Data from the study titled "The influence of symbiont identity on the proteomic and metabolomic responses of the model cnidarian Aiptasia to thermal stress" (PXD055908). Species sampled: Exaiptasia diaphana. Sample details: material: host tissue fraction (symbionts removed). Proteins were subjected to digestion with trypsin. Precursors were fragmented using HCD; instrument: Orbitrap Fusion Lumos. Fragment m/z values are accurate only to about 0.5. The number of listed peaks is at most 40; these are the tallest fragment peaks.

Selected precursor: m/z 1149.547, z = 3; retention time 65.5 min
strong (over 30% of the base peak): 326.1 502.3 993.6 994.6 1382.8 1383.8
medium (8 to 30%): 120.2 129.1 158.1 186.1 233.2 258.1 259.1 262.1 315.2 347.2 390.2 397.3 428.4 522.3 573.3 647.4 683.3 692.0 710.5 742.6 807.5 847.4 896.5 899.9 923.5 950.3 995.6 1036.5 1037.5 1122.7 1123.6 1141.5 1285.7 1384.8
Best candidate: EEPLDVNM(ox)NEDGSLGVTFTPYEPGEHLISIK
Estimated probability: 90%
Mods: oxidation on M8
Matched intensity: 54%
Bonds covered: 10 of 30
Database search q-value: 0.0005
Protein: Calponin-homology (CH) domain-containing protein (A0A913WYH0)
Location: 2063-2093
Precursor neutral mass: 3445.619 Da
Order not shown by the fragments: E1-V6, N7-F18, G24-E25, S29-K31
Interpreted peaks: y9 = 993.6; y12 = 1382.8; y9 isotope = 994.6; y12 isotope = 1383.8; y12++ = 692.0; y10 = 1122.7; b6 = 683.3; b17-H2O++ = 899.9; y10 isotope = 1123.6; y6 = 710.5; y3 = 347.2; imm. F = 120.2; y1-H2O = 129.1; y13++ = 742.6; y11 = 1285.7; y8 = 896.5; y5 = 573.3